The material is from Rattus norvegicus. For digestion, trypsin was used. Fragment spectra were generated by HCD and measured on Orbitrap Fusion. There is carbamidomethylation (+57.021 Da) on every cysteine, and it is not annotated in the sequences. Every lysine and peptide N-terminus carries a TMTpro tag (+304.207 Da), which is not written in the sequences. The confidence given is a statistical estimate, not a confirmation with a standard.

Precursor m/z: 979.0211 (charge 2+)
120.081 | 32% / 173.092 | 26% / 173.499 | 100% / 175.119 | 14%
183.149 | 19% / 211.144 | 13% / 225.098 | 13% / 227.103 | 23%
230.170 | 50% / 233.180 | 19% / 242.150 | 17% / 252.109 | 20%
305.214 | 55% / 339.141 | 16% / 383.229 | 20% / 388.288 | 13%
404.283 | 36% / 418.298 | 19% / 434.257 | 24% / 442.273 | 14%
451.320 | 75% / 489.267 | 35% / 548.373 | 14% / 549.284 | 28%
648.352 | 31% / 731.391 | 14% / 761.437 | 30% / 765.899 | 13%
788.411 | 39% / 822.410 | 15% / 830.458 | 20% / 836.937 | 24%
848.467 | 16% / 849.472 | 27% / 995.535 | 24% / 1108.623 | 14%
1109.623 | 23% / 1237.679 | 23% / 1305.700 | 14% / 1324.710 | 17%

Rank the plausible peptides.
EDVLSFIQSHNPLGP
Confidence in the match: almost certain, 99%

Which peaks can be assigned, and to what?
- y2, 173.092
- y4, 383.229
- b1, 434.257
- b2, 549.284
- b3, 648.352
- b4, 761.437
- b5, 848.467
- b6, 995.535
- b7, 1108.623
- b5-H2O, 830.458
- b9-H2O, 1305.700
- internal SHN, 339.141
- imm(F), 120.081
- cleaved tag, 305.214

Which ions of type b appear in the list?
b1, b2, b3, b4, b5, b6 and b7.

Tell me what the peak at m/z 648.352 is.
That peak, m/z 648.352, is b3: the first 3 residues (EDV), charge 1+.

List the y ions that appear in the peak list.
y2 and y4.

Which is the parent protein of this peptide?
Cap-specific mRNA (nucleoside-2'-O-)-methyltransferase 1 (Cmtr1, Q5U2Z5), residues 823 to 837.